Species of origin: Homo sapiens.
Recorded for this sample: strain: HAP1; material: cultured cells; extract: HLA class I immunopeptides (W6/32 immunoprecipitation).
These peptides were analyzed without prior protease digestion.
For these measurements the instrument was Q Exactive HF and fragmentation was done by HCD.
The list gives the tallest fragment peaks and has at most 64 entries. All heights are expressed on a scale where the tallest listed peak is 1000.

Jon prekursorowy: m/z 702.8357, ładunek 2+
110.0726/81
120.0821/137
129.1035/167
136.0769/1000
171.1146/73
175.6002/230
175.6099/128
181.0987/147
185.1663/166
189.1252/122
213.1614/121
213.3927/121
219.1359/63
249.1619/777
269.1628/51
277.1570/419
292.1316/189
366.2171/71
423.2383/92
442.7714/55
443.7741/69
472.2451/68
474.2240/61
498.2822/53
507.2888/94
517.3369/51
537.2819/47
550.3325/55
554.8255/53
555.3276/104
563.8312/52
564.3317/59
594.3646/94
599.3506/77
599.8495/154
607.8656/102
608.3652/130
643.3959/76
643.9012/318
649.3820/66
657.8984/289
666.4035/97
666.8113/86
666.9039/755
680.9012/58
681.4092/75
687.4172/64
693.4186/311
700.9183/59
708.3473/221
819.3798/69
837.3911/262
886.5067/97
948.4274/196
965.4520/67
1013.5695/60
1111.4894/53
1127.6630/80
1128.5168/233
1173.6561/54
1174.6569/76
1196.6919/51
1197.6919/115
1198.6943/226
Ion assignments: 269.1628 y2 +HL, 366.2171 y3 +P, 423.2383 y4 +G, 537.2819 y5 +N, 708.3473 y7 +GN, 837.3911 y8 +E, 965.4520 y9 +Q, 1128.5168 y10 +Y, 277.1570 b2 +YL, 819.3798 y8-H2O, 948.4274 y9-NH3, 474.2240 y9-H2O(2+), 1111.4894 y10-NH3, 249.1619 a2, 110.0726 H immonium, 136.0769 Y immonium
Candidates:
* YLYQEGNNGPHL | 99%
Modifications: none
Chemical formula: C63H89N17O20
Monoisotopic mass: 1403.6470 Da
Cleavages seen: 8 of 11
Species: Homo sapiens
Observed mass: 1403.657 Da